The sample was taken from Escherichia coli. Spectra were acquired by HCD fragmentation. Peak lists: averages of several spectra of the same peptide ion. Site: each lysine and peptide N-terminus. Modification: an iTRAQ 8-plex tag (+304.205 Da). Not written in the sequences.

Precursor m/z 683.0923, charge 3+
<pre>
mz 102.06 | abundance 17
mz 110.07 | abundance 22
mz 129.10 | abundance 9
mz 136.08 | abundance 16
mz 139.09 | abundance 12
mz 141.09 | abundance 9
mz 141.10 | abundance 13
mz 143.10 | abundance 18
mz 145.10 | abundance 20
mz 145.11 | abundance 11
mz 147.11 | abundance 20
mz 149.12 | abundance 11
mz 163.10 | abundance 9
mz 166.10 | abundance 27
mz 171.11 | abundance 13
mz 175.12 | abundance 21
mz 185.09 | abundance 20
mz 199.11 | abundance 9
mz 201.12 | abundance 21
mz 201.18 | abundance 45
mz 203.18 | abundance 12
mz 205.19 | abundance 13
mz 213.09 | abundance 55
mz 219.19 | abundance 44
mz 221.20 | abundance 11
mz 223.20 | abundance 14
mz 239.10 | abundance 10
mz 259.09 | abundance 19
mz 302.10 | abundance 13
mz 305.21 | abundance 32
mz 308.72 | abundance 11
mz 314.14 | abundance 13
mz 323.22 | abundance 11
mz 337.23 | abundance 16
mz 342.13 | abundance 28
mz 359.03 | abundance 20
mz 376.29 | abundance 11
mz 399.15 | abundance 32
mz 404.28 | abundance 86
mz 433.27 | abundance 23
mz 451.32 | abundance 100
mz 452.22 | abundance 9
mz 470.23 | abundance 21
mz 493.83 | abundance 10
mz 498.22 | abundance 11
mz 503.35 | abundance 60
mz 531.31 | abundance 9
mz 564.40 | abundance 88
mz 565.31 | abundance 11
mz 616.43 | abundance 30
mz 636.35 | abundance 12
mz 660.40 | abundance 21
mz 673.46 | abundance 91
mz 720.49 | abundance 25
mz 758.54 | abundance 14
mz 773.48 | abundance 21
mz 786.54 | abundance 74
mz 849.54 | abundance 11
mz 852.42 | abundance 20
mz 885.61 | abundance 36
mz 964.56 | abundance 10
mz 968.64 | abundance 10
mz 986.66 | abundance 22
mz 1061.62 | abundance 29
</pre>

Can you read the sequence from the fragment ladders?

A precursor at m/z 683.0923 with charge 3+ means a neutral mass of 2046.255 Da.

The y-ion series, read from the C-terminus, with a start of 19.018 (water plus a proton):
y1 451.32: +432.30 = K(+304.21)
y2 564.40: +113.08 = L/I
y(n) 720.49: +156.09 = a gap, perhaps R, or G + V
y(n) 849.54: +129.05 = E
y(n) 964.56: +115.02 = D
y(n) 1061.62: +97.06 = P
Subtract the last y ion from the whole peptide (MH+): 985.64 = a gap of unknown composition

b fragments, read from the N-terminus, starting with one proton (1.007):
b1 404.28: +403.27 = V with the terminal +304.21
b2 503.35: +99.07 = V
b3 616.43: +113.08 = L/I
b4 673.46: +57.03 = G
b5 786.54: +113.08 = L/I
b6 885.61: +99.07 = V
b7 986.66: +101.05 = T

What the steps support is VVLGLVTPDE<gap 156.09>LK; they leave the rest open. Each L may be isoleucine.

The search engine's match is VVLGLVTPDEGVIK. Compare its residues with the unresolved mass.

The gap of 156.09 is GV, calculated 156.090.
The peptide's calculated mass is 2046.255 Da.

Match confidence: 0.99
Explained peaks: 102.06 imm. E, 171.11 internal LG, 185.09 internal PD-28, 199.11 internal TP, 201.12 internal VT, 213.09 internal PD, 302.10 internal DEG, 305.21 intact tag, 314.14 internal TPD, 342.13 internal PDE, 376.29 a_1, 399.15 internal PDEG, 404.28 b_1, 451.32 y_1, 498.22 internal PDEGV, 503.35 b_2, 531.31 y_7^2, 564.40 y_2, 616.43 b_3, 673.46 b_4, 720.49 y_4, 758.54 a_5, 786.54 b_5, 849.54 y_5, 885.61 b_6, 964.56 y_6, 968.64 b_7-18, 986.66 b_7, 1061.62 y_7